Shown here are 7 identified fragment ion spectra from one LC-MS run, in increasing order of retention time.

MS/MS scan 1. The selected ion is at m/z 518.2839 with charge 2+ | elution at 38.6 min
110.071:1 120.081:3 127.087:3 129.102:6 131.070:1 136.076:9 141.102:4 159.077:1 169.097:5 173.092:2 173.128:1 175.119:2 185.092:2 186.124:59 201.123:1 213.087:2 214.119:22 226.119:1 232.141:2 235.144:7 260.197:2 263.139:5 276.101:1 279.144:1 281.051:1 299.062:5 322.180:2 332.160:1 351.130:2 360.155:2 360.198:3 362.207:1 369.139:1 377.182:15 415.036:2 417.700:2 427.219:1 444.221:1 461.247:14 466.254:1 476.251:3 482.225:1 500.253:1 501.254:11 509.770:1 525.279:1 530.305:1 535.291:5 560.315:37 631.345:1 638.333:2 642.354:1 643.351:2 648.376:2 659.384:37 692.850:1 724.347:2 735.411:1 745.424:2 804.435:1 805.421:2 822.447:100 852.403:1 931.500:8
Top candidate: NVYVVTQGR (confidence 99%)
Modified residues: none | Calculated mass: 1034.5509 Da | Protein's organism: Homo sapiens
Assigned peaks:
y1 175.119
y2 232.141
y3 360.198
y4 461.247
y5 560.315
y6 659.384
y7 822.447
b2 214.119
b3 377.182
b4 476.251
y4-NH3 444.221
y6-NH3 642.354
y7-NH3 805.421
b3-NH3 360.155
a2 186.124
prec-NH3^2+ 509.770
int VT-CO 173.128
int VT 201.123
int VY-CO 235.144
int VY 263.139
int VYV 362.207
imm Y 136.076

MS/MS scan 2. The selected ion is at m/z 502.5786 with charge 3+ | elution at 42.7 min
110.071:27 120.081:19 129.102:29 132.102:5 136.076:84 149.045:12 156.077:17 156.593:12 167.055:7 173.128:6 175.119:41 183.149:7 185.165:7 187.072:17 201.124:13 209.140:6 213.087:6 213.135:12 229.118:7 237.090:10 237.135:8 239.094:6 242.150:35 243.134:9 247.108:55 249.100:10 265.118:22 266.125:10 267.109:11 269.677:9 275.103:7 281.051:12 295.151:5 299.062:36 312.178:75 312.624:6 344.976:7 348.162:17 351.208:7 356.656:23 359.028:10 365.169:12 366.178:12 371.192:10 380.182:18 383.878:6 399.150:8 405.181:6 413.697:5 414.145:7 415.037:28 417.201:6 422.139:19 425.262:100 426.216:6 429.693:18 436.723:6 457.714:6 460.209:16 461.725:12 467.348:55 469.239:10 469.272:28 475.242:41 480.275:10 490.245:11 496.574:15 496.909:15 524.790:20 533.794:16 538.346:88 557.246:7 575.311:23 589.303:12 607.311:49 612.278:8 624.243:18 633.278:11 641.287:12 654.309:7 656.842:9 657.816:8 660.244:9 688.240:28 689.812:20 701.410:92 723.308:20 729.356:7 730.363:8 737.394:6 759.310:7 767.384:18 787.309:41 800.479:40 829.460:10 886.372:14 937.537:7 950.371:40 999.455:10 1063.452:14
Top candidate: EYM[Oxidation]EHVYLIHR (confidence 99%)
Modified residues: oxidation on M3 | Calculated mass: 1504.7133 Da | Protein's organism: Homo sapiens
Assigned peaks:
y1 175.119
y2 312.178
y2^2+ 156.593
y3 425.262
y3^2+ 213.135
y4 538.346
y4^2+ 269.677
y5 701.410
y5^2+ 351.208
y6 800.479
y7 937.537
y7^2+ 469.272
y8^2+ 533.794
y9^2+ 607.311
y2-NH3 295.151
y8-H2O^2+ 524.790
y9-CH4SO^2+ 575.311
b2-H2O 275.103
b3-H2O 422.139
b5-H2O 688.240
b6-H2O 787.309
b7-H2O 950.371
b8-H2O 1063.452
a2 265.118
prec-H2O^3+ 496.574
int HV-CO 209.140
int HV 237.135
int EH-H2O 249.100
int EH 267.109
int EHV 366.178
int M[Oxidation]EH 414.145
imm H 110.071
imm Y 136.076
prec-H2O^3+ 13C 496.909

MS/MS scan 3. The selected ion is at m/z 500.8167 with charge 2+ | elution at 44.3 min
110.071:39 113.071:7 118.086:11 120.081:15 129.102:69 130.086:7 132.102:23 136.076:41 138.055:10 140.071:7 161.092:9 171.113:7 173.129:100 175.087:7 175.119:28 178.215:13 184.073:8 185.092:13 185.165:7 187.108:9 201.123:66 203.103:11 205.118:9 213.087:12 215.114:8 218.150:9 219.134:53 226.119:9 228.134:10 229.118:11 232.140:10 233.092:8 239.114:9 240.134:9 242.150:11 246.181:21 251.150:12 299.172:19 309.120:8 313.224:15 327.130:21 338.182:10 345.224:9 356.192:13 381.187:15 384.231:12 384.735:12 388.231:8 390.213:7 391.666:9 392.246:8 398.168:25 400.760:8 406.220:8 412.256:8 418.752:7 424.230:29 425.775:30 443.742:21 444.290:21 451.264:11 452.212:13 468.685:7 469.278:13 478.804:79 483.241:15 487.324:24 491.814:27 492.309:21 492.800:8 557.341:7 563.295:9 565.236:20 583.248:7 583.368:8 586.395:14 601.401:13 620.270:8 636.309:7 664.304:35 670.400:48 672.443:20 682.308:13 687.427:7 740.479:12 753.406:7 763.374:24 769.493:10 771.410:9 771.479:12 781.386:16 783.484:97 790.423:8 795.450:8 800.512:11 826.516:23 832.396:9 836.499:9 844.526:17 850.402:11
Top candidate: TVISRVIGR (confidence 99%)
Modified residues: none | Calculated mass: 999.6189 Da | Protein's organism: Homo sapiens
Assigned peaks:
y1 175.119
y2 232.140
y3 345.224
y4 444.290
y6 687.427
y7 800.512
y7^2+ 400.760
b2 201.123
b5 557.341
b7 769.493
b8 826.516
y2-NH3 215.114
y5-NH3 583.368
y6-NH3 670.400
y7-NH3 783.484
y7-NH3^2+ 392.246
a2 173.129
prec-H2O^2+ 491.814
prec-NH3^2+ 492.309

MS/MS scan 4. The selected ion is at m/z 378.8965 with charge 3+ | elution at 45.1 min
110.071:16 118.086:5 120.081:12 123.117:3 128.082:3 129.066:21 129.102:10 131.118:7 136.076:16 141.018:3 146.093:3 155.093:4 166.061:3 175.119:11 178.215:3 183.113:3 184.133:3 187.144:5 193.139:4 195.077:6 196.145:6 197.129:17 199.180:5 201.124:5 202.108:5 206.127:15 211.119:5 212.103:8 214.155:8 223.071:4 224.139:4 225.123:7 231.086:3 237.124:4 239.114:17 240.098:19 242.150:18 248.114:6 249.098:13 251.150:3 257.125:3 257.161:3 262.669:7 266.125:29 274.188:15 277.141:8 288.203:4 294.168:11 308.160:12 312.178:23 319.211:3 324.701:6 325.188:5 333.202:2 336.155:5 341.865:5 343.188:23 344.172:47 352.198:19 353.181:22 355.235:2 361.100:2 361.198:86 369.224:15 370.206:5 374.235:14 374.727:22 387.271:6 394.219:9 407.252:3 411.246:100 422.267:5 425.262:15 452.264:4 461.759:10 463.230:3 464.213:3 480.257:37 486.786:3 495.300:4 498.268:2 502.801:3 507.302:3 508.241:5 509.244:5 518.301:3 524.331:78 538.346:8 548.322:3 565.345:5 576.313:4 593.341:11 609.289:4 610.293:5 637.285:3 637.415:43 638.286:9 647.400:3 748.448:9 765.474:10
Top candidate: QQLQIIHRV (confidence 99%)
Modified residues: none | Calculated mass: 1133.6669 Da | Protein's organism: Homo sapiens
Assigned peaks:
y1 118.086
y2 274.188
y3 411.246
y3^2+ 206.127
y4 524.331
y4^2+ 262.669
y5 637.415
y5^2+ 319.211
y6 765.474
b2 257.125
b3 370.206
b4 498.268
y2-NH3 257.161
y3-NH3 394.219
y4-NH3 507.302
y6-NH3 748.448
y6-NH3^2+ 374.727
y8-NH3^2+ 495.300
b2-H2O 239.114
b2-NH3 240.098
b3-H2O 352.198
b3-NH3 353.181
b4-H2O 480.257
b5-H2O 593.341
int QL-CO 214.155
int QL 242.150
int IH 251.150
int HR 294.168
int LQI 355.235
int IHR 407.252
imm H 110.071

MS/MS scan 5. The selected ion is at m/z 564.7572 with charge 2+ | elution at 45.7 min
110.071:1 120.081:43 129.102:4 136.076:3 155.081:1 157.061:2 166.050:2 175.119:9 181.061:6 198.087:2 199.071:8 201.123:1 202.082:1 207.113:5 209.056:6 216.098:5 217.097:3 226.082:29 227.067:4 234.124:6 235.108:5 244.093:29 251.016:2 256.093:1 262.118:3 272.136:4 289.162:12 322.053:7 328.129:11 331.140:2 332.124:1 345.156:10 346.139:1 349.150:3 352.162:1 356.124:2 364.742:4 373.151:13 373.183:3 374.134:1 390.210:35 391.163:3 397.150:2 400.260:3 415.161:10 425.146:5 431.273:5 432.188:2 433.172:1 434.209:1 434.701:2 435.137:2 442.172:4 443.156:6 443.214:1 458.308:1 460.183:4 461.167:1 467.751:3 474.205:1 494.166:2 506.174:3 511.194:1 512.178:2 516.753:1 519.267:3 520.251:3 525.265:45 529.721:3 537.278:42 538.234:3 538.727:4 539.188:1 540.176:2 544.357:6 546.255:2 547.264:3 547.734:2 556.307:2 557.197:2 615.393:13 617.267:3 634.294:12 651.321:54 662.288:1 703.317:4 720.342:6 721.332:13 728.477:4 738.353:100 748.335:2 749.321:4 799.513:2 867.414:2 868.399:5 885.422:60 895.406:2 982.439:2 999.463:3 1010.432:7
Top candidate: ENFSNFTNR (confidence 99%)
Modified residues: none | Calculated mass: 1127.4996 Da | Protein's organism: Homo sapiens
Assigned peaks:
y1 175.119
y2 289.162
y3 390.210
y4 537.278
y5 651.321
y6 738.353
y7 885.422
y7^2+ 443.214
y8 999.463
b2 244.093
b3 391.163
y2-NH3 272.136
y3-NH3 373.183
y4-H2O 519.267
y4-NH3 520.251
y5-NH3 634.294
y6-H2O 720.342
y6-NH3 721.332
y7-H2O 867.414
y7-NH3 868.399
y7-H2O^2+ 434.209
y7-NH3^2+ 434.701
y8-NH3 982.439
b2-H2O 226.082
b2-NH3 227.067
b3-H2O 373.151
b3-NH3 374.134
b4-H2O 460.183
b4-NH3 461.167
a2 216.098
int SN 202.082
int FS-CO 207.113
int FS-H2O 217.097
int NF-CO 234.124
int FS 235.108
int NF 262.118
int NFS-H2O 331.140
int NFS 349.150
imm F 120.081

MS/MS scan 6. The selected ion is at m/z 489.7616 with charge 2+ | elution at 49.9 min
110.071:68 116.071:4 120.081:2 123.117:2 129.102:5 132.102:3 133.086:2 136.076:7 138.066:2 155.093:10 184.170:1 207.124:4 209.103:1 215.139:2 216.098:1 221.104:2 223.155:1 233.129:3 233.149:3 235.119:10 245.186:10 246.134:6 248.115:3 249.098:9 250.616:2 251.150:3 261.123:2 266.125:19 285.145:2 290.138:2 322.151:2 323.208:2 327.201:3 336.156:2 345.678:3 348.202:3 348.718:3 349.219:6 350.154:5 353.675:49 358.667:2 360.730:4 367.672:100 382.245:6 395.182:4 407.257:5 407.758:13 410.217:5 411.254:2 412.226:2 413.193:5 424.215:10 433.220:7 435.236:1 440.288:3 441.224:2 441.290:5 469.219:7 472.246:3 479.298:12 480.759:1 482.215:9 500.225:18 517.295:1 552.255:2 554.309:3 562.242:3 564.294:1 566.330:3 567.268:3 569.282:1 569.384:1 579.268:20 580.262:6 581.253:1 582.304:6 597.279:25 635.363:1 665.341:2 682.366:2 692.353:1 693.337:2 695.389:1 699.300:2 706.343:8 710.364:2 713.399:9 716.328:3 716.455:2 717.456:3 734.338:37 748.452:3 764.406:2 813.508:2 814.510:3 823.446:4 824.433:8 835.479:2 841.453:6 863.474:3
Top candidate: HQFSPHIL (confidence 99%)
Modified residues: none | Calculated mass: 977.5083 Da | Protein's organism: Homo sapiens
Assigned peaks:
y1 132.102
y2 245.186
y3 382.245
y4 479.298
y5 566.330
y6 713.399
y7 841.453
b2 266.125
b3 413.193
b4 500.225
b4^2+ 250.616
b5 597.279
b6 734.338
b6^2+ 367.672
b7^2+ 424.215
y6-H2O 695.389
y6-H2O^2+ 348.202
y7-H2O 823.446
y7-NH3 824.433
y7-H2O^2+ 412.226
b2-H2O 248.115
b2-NH3 249.098
b3-H2O 395.182
b4-H2O 482.215
b5-H2O 579.268
b5-H2O^2+ 290.138
b6-H2O 716.328
b6-H2O^2+ 358.667
a5 569.282
a6 706.343
prec-H2O^2+ 480.759
int PH-CO 207.124
int HI-CO 223.155
int PH 235.119
int HI 251.150
int SPH 322.151
int SPHI 435.236
int FSPH 469.219
imm H 110.071
imm F 120.081

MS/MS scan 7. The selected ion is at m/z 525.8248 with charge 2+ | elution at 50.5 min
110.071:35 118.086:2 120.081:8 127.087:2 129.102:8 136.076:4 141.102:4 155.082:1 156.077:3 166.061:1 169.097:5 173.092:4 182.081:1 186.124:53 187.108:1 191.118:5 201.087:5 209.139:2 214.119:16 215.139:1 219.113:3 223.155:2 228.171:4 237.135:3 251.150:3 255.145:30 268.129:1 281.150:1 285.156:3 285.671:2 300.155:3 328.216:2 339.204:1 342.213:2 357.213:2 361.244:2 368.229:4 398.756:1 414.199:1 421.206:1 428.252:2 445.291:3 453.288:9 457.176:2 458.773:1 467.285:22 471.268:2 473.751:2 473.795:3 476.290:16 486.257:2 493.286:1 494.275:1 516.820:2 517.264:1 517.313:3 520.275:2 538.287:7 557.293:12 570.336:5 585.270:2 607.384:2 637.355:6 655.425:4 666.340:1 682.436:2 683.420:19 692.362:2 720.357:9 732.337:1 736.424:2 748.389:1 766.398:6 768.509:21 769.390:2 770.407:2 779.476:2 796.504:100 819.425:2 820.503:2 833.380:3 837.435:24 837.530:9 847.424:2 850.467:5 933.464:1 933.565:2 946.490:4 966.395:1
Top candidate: NVTRVIIHV (confidence 99%)
Modified residues: none | Calculated mass: 1049.6346 Da | Protein's organism: Homo sapiens
Assigned peaks:
y1 118.086
y2 255.145
y3 368.229
y7 837.530
b2 214.119
b4 471.268
b5 570.336
b5^2+ 285.671
b6 683.420
b6^2+ 342.213
b7 796.504
b7^2+ 398.756
b8 933.565
b8^2+ 467.285
y2-H2O 237.135
y7-NH3 820.503
b7-NH3 779.476
b8-NH3^2+ 458.773
a2 186.124
a6 655.425
a7 768.509
prec-H2O^2+ 516.820
prec-NH3^2+ 517.313
int IH-CO 223.155
int IH 251.150
imm H 110.071
Probably mixed in: NVAEVKEYV, charge 2, m/z 525.78; its peaks: y2 281.150, b3 285.156, b4 414.199, y4 538.287, y5 637.355, y6 766.398, b7 770.407, y7 837.435, b8 933.464

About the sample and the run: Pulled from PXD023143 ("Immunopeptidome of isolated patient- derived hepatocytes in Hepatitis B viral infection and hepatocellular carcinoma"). Source organism: Homo sapiens. The sample: extract: HLA-I bound peptides (immunoprecipitation). A protease was not used on the sample before the peptides were measured. The instrument in this experiment was Orbitrap Fusion Lumos; ions were fragmented by HCD.